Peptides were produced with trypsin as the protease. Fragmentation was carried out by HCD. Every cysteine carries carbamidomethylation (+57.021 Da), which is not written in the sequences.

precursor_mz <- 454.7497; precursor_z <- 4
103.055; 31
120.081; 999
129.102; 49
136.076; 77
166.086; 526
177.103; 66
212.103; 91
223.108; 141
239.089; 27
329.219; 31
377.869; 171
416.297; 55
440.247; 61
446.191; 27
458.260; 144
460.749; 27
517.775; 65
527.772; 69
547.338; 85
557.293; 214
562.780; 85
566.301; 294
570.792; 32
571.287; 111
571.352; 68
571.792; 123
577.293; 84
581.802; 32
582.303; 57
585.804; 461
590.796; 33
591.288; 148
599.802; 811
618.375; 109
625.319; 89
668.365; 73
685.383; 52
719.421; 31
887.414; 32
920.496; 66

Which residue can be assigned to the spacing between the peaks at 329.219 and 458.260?
The peaks are 129.041 apart, matching glutamate (E) with residue mass 129.043.

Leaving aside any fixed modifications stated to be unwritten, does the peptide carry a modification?
No, nothing to report.

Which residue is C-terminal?
K = lysine.

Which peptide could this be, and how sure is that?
{"KSLELNPNNSTAMLRK": "99%"}

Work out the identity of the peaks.
129.102 = y1-H2O, 212.103 = NP internal, 329.219 = b3, 377.869 = y10+++, 416.297 = y3, 440.247 = b4-H2O, 458.260 = b4, 460.749 = y8++, 517.775 = y9++, 547.338 = y4, 557.293 = b15+++, 566.301 = y10++, 590.796 = b11-H2O++, 591.288 = b11-NH3++, 599.802 = b11++, 618.375 = y5, 668.365 = b6-NH3, 685.383 = b6, 719.421 = y6, 920.496 = y8